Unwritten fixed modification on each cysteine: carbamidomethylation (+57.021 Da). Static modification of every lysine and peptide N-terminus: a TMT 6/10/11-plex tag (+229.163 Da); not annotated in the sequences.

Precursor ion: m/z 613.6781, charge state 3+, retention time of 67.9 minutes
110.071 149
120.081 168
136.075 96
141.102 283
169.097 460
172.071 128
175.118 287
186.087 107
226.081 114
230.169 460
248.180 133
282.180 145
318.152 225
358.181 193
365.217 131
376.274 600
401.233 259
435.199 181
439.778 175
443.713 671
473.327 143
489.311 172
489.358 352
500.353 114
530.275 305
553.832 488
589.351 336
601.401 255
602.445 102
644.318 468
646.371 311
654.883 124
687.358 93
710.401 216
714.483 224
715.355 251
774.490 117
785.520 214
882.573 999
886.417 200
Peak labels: 175.118 y1 +R, 500.353 y4 +LLV, 601.401 y5 +T, 714.483 y6 +I, 785.520 y7 +A, 882.573 y8 +P, 401.233 b2 +GN, 530.275 b3 +E, 644.318 b4 +N, 715.355 b5 +A, 886.417 b7 +NG, 553.832 y11-H2O++, 589.351 y12-H2O++, 646.371 y13-H2O++, 687.358 a5, 141.102 internal-AP-CO, 169.097 internal-AP, 172.071 internal-NG, 186.087 internal-NA, 282.180 internal-PAI, 230.169 intact tag
Sequence: GNENANGAPAITLLVR
Conf.: 0.99
PTMs: only the fixed ones | Molecular formula: C76[13C]4H136N23[15N]O25 | Monoisotopic mass: 1838.0213 Da | Explained intensity: 61% | Measured neutral mass: 1838.012 Da

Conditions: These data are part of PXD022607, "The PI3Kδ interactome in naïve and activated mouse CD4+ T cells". Taxon: Mus musculus. Conditions of this sample: material: CD4+ T cell blasts; extract: streptavidin affinity purification; mixed: p110δ-AviTag vs control pull-down, unstimulated vs TCR-stimulated. Enzymatic digestion was performed using trypsin. Mass spectrometer Q Exactive Plus, fragmentation HCD.